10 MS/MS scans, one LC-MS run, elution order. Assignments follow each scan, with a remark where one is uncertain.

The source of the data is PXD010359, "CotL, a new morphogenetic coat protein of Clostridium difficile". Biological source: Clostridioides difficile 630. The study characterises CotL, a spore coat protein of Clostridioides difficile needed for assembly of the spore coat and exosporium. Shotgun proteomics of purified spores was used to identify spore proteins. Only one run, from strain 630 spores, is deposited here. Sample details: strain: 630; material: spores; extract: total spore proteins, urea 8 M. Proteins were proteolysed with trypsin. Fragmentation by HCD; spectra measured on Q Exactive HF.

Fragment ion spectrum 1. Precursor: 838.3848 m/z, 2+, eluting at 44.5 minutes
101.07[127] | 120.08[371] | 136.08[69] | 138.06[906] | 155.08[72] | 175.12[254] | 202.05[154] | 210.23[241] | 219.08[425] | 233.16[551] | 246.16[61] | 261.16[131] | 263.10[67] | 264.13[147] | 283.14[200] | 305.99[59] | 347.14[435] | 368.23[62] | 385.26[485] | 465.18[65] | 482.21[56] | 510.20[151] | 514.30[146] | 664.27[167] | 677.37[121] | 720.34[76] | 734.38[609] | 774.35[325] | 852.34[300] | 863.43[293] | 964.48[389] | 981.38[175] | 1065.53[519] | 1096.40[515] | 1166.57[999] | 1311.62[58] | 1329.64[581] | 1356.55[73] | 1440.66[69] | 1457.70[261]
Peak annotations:
- 175.12: y1
- 385.26: y3
- 514.30: y4
- 677.37: y5
- 734.38: y6
- 863.43: y7
- 964.48: y8
- 1065.53: y9
- 1166.57: y10
- 1329.64: y11
- 1457.70: y12
- 219.08: b2
- 347.14: b3
- 510.20: b4
- 368.23: y3-17
- 1311.62: y11-18
- 1440.66: y12-17
- 720.34: y12-18^2
- 155.08: b2-64
- 283.14: b3-64
- 482.21: a4
- 101.07: Imm-Q
- 136.08: Imm-Y
First choice: AM[Oxidation]QYTTTEGYEPLR
Certainty: very strong
Error: -0.5 ppm
Intensity explained: 60%

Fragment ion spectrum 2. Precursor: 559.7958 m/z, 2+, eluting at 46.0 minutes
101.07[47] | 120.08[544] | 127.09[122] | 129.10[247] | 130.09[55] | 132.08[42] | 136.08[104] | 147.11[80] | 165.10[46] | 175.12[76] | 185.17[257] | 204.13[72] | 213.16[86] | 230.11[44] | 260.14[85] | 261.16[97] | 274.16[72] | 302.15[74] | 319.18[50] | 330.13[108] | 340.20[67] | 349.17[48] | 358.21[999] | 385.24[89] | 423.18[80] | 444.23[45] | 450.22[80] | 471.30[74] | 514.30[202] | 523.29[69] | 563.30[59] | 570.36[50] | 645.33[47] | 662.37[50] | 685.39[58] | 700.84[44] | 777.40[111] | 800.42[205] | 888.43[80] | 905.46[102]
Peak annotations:
- 147.11: y1
- 204.13: y2
- 261.16: y3
- 358.21: y4
- 471.30: y5
- 570.36: y6
- 685.39: y7
- 800.42: y8
- 319.18: b2
- 129.10: y1-18
- 130.09: y1-17
- 340.20: y4-18
- 302.15: b2-17
- 185.17: int. VI-28
- 213.16: int. VI
- 330.13: int. DDV
- 120.08: Imm-F
First choice: [Carbamyl]-FKDDVIPGGK
Certainty: weak
Other contenders: FK[Carbamyl]DDVIPGGK, very weak
The site of the modification is ambiguous.

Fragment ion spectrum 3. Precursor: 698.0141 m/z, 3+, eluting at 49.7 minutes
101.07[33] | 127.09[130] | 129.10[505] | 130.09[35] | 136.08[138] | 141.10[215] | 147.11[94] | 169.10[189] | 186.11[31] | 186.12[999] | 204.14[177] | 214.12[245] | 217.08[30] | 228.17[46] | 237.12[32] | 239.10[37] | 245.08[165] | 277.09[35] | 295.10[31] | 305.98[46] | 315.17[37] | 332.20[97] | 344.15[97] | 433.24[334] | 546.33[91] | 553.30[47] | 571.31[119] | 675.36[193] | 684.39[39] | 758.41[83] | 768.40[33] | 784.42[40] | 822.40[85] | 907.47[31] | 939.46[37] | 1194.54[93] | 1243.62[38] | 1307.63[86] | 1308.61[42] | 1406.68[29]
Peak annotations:
- 147.11: y1
- 204.14: y2
- 332.20: y3
- 433.24: y4
- 546.33: y5
- 675.36: y6
- 822.40: y7
- 1194.54: y10
- 1307.63: y11
- 1406.68: y12
- 939.46: y16^2
- 214.12: b2
- 784.42: b7
- 129.10: y1-18
- 130.09: y1-17
- 315.17: y3-17
- 758.41: y7-64
- 1243.62: y11-64
- 186.12: a2
- 217.08: int. DE-28
- 228.17: int. VK
- 245.08: int. DE
- 277.09: int. M[Oxidation]E
- 344.15: int. VDE
- 101.07: Imm-Q
First choice: NVDEVKVIDEQM[Oxidation]EITQGK with an M+1 precursor
Certainty: very strong
Intensity explained: 76%

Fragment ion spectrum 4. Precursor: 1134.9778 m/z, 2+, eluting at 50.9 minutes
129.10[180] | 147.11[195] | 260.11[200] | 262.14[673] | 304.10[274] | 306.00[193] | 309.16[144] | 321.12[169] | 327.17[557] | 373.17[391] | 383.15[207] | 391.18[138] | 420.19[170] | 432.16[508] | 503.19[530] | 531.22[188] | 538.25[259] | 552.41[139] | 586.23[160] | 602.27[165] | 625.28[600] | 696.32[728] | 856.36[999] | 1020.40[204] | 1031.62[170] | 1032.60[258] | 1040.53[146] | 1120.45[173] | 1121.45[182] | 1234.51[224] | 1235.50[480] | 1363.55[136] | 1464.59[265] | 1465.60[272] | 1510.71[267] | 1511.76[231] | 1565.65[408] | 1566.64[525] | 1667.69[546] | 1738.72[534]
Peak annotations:
- 147.11: y1
- 262.14: y2
- 391.18: y3
- 538.25: y4
- 625.28: y5
- 696.32: y6
- 856.36: y7
- 1120.45: y9
- 1234.51: y10
- 1363.55: y11
- 1464.59: y12
- 1565.65: y13
- 531.22: b5
- 602.27: b6
- 129.10: y1-18
- 373.17: y3-18
- 260.11: int. MQ
- 304.10: int. DGM
- 432.16: int. DGMQ
- 1121.45: y9 13C
- 1465.60: y12 13C
- 1566.64: y13 13C
First choice: VDGMQATTTENTYC[Carbamidomethyl]ASFEDK with an M+1 precursor
Certainty: strong
Intensity explained: 60%

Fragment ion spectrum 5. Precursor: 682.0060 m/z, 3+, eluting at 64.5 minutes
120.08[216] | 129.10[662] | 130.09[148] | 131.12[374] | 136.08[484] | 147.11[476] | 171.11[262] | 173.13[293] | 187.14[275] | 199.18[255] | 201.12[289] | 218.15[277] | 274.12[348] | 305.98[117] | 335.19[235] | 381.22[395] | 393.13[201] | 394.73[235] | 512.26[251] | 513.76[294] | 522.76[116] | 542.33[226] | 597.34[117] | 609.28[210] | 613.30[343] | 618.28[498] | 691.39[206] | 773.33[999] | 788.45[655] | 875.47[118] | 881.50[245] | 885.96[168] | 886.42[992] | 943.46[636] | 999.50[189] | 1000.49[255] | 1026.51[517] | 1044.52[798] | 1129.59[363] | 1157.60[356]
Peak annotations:
- 147.11: y1
- 218.15: y2
- 381.22: y3
- 512.26: y4
- 613.30: y5
- 773.33: y6
- 886.42: y7
- 999.50: y8
- 274.12: b2
- 943.46: b8
- 1044.52: b9
- 522.76: b9^2
- 1157.60: b10
- 129.10: y1-18
- 130.09: y1-17
- 201.12: y2-17
- 1026.51: b9-18
- 513.76: b9-18^2
- 393.13: int. C[Carbamidomethyl]TM
- 136.08: Imm-Y
- 1000.49: y8 13C
First choice: LC[Carbamidomethyl]VRPTSETIIC[Carbamidomethyl]TMYAK with an M+1 precursor
Certainty: very strong
Intensity explained: 64%

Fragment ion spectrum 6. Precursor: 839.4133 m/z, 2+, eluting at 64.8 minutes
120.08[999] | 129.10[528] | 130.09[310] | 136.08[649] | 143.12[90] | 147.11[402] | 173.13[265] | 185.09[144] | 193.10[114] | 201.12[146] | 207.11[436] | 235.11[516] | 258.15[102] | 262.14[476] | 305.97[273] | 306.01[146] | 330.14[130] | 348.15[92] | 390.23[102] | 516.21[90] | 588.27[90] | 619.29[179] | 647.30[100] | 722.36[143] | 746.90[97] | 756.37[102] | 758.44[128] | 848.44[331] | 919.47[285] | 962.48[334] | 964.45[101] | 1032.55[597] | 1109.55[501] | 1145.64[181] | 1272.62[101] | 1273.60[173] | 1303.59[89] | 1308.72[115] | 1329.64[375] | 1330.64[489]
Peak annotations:
- 147.11: y1
- 262.14: y2
- 619.29: y5
- 848.44: y7
- 962.48: y8
- 1109.55: y9
- 1272.62: y10
- 1329.64: y11
- 235.11: b2
- 129.10: y1-18
- 130.09: y1-17
- 756.37: y13-18^2
- 207.11: a2
- 173.13: int. SI-28
- 201.12: int. SI
- 258.15: int. SIG
- 120.08: Imm-F
- 136.08: Imm-Y
- 1330.64: y11 13C
First choice: FSIGYFNTKDEIDK with an M+1 precursor
Certainty: very strong
Intensity explained: 69%

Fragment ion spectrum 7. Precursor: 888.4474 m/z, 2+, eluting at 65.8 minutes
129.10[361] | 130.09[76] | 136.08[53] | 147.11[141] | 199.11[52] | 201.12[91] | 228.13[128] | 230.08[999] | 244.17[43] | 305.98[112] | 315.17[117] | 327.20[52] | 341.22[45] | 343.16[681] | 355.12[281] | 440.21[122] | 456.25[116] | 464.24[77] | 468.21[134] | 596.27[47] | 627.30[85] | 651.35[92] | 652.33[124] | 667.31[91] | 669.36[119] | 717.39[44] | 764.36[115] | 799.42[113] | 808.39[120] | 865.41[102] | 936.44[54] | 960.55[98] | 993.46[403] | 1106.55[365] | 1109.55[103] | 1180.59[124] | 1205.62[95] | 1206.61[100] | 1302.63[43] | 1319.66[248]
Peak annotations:
- 147.11: y1
- 464.24: y4
- 627.30: y5
- 764.36: y6
- 865.41: y7
- 936.44: y8
- 993.46: y9
- 1106.55: y10
- 1205.62: y11
- 1319.66: y12
- 230.08: b2
- 343.16: b3
- 456.25: b4
- 669.36: b6
- 129.10: y1-18
- 130.09: y1-17
- 1302.63: y12-17
- 651.35: b6-18
- 652.33: b6-17
- 315.17: a3
- 228.13: int. NL
- 327.20: int. INV
- 341.22: int. NLI
- 136.08: Imm-Y
- 1206.61: y11 13C
First choice: DNLINVIGATHYSTEK with an M+1 precursor
Certainty: strong
Intensity explained: 75%

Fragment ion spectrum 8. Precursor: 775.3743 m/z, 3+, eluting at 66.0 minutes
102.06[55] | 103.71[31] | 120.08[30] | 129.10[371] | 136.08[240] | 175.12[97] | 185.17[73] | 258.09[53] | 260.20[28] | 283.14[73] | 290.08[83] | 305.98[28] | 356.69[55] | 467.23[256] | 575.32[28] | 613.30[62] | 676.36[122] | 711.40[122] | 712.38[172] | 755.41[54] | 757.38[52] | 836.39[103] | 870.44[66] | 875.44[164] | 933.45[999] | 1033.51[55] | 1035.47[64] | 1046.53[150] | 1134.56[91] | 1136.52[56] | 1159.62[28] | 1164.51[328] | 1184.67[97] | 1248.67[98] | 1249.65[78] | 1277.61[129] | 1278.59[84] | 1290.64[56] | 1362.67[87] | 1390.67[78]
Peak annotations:
- 175.12: y1
- 575.32: y5
- 676.36: y6
- 836.39: y7
- 933.45: y8
- 467.23: y8^2
- 1046.53: y9
- 1159.62: y10
- 613.30: b5
- 712.38: b6
- 356.69: b6^2
- 875.44: b7
- 1035.47: b8
- 1164.51: b9
- 1277.61: b10
- 1390.67: b11
- 1136.52: a9
- 258.09: int. PC[Carbamidomethyl]
- 290.08: int. C[Carbamidomethyl]E
- 102.06: Imm-E
- 136.08: Imm-Y
First choice: VRENNVYC[Carbamidomethyl]EILPC[Carbamidomethyl]TASIER with an M+1 precursor
Certainty: very strong
Intensity explained: 68%

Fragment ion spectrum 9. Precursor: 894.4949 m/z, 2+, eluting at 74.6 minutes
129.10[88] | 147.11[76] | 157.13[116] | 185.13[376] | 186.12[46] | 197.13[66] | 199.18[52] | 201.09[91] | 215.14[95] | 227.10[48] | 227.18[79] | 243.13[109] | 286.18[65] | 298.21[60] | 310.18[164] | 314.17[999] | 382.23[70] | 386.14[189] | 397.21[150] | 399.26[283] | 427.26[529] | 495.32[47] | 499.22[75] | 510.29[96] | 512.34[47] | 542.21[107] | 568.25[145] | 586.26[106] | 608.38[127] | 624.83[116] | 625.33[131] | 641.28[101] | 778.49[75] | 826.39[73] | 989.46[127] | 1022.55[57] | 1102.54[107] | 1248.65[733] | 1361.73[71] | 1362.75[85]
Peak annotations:
- 147.11: y1
- 608.38: y4
- 778.49: y6
- 1022.55: y8
- 1248.65: y10
- 624.83: y10^2
- 1361.73: y11
- 185.13: b2
- 314.17: b3
- 427.26: b4
- 129.10: y1-18
- 157.13: a2
- 286.18: a3
- 399.26: a4
- 199.18: int. II-28
- 201.09: int. AE
- 215.14: int. EI-28
- 227.10: int. PE
- 227.18: int. II
- 243.13: int. EI
- 542.21: int. PEEDA
- 641.28: int. PEEDAV
- 625.33: y10^2 13C
First choice: LAEIIPEEDAVK[Carbamidomethyl]YLK
Certainty: moderate

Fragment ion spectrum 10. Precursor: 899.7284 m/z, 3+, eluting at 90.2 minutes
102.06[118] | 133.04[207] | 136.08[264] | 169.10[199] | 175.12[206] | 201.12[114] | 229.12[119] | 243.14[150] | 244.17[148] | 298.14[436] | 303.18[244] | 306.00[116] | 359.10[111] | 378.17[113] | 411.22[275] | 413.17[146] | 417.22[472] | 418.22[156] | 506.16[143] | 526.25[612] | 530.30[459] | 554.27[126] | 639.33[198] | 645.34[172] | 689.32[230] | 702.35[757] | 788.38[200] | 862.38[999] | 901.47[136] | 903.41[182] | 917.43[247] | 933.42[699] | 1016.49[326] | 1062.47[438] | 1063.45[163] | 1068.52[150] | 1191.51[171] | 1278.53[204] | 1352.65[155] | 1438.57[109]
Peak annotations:
- 175.12: y1
- 303.18: y2
- 417.22: y3
- 530.30: y4
- 645.34: y5
- 702.35: y6
- 862.38: y7
- 933.42: y8
- 1062.47: y9
- 1191.51: y10
- 1278.53: y11
- 1438.57: y12
- 229.12: b2
- 526.25: b5
- 639.33: b6
- 917.43: b8
- 1016.49: b9
- 201.12: a2
- 169.10: int. PA
- 243.14: int. EI
- 298.14: int. PAE
- 378.17: int. DYV
- 411.22: int. PAEI
- 413.17: int. DPAE
- 506.16: int. EC[Carbamidomethyl]SE
- 689.32: int. PAEIDY
- 102.06: Imm-E
- 133.04: Imm-C(cam)
- 136.08: Imm-Y
First choice: IDPAEIDYVIEC[Carbamidomethyl]SEEAC[Carbamidomethyl]GDINQR with an M+1 precursor
Certainty: very strong
Intensity explained: 84%